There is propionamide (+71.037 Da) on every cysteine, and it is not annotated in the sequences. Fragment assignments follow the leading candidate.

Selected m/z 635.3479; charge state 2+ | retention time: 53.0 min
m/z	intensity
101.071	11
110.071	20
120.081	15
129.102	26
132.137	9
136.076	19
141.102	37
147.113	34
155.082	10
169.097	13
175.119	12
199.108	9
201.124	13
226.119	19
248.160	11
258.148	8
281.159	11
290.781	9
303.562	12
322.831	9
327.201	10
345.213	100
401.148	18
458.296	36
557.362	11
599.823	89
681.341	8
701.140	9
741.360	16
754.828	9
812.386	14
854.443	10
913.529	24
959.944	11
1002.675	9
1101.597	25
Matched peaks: 147.11 = y(1)+, 248.16 = y(2)+, 345.21 = y(3)+, 458.30 = y(4)+, 557.36 = y(5)+, 913.53 = y(8)+, 1101.60 = y(10)+, 599.82 = y(11)++, 169.10 = b(2)+, 226.12 = b(3)+, 812.39 = b(8)+, 129.10 = y(1)-H2O+, 327.20 = y(3)-H2O+, 141.10 = a(2)+, 155.08 = int(PG), 199.11 = int(PT), 401.15 = int(PGMD), 101.07 = immonium Q
Candidate peptides:
#1 APGMDQLVLPTK	almost certain
Mods: none
Chemical formula: C56H96N14O17S
Monoisotopic mass: 1268.6799 Da
Precursor mass error: +1.1 ppm
Share of listed intensity explained: 70%
Backbone bonds with an ion: 9 of 11
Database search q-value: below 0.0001
Protein match: Mitochondrial amidoxime reducing component 2 (MTARC2, Q1LZH1)
Stretches of unproven order: D5-L7

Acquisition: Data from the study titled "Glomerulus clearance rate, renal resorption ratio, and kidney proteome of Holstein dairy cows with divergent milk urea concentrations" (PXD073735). This sample is of Bos taurus origin. Sample conditions: strain: German Holstein; material: kidney cortex and medulla; medium: total mixed ration, 15% crude protein. The peptides come from proteins digested with trypsin. The mass spectrometer used for acquisition was Q Exactive HF.